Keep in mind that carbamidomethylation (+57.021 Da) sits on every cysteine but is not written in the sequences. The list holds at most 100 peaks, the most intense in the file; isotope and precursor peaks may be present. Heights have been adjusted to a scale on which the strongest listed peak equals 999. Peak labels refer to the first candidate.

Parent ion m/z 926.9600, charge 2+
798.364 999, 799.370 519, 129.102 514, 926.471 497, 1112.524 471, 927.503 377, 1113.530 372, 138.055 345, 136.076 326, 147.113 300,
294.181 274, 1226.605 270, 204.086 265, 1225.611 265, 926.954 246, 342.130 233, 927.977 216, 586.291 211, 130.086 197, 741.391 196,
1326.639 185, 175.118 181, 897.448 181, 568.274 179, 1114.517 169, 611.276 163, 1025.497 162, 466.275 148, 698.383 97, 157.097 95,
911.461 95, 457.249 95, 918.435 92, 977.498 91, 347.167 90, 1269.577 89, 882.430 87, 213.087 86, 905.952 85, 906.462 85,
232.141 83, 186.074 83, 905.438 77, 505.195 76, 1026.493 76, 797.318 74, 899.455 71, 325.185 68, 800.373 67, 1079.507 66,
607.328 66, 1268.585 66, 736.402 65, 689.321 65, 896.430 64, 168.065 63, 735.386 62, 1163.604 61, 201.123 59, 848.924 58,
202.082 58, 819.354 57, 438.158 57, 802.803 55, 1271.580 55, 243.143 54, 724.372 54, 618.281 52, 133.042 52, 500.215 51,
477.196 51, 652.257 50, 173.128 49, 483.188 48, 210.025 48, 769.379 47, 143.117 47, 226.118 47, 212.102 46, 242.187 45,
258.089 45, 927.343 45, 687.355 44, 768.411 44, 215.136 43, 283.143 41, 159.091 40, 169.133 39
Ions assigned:
  147.113 y_1 +K
  294.181 y_2 +F
  457.249 y_3 +Y
  586.291 y_4 +E
  798.364 y_6 +PD
  911.461 y_7 +I
  1025.497 y_8 +N
  1112.524 y_9 +S
  1225.611 y_10 +I
  848.924 y_14++
  157.097 b_1 +[Carbamyl]-L
  500.215 b_4 +DNN
  741.391 b_6 +KI
  130.086 y_1-NH3
  568.274 y_4-H2O
  483.188 b_4-NH3
  611.276 b_5-NH3
  724.372 b_6-NH3
  129.102 a_1
  918.435 p-NH3++
  926.954 p++
  173.128 int. IS-CO
  201.123 int. IS
  202.082 int. SN
  213.087 int. PD
  242.187 int. KI
  325.185 int. NIP
  342.130 int. PDE
  505.195 int. PDEY
  136.076 imm(Y)
  799.370 y_6 iso1
  800.373 y_6 iso2
  1026.493 y_8 iso1
  1113.530 y_9 iso1
  1226.605 y_10 iso1
Candidate peptides:
- [Carbamyl]-LDNNKISNIPDEYFK: 0.99
Modified residues: carbamylation on the N-terminus | Chemical formula: C82H125N21O28 | Share of listed intensity explained: 58% | Bonds covered: 11 of 14 | Protein: Lumican (LUM, P51884) | Location: 212-226 | Organism: Homo sapiens | Precursor neutral mass: 1851.905 Da | Order not fixed by the main ion series: D2-N4, P10-D11

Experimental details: The material is from Homo sapiens. Spectra were acquired by HCD fragmentation.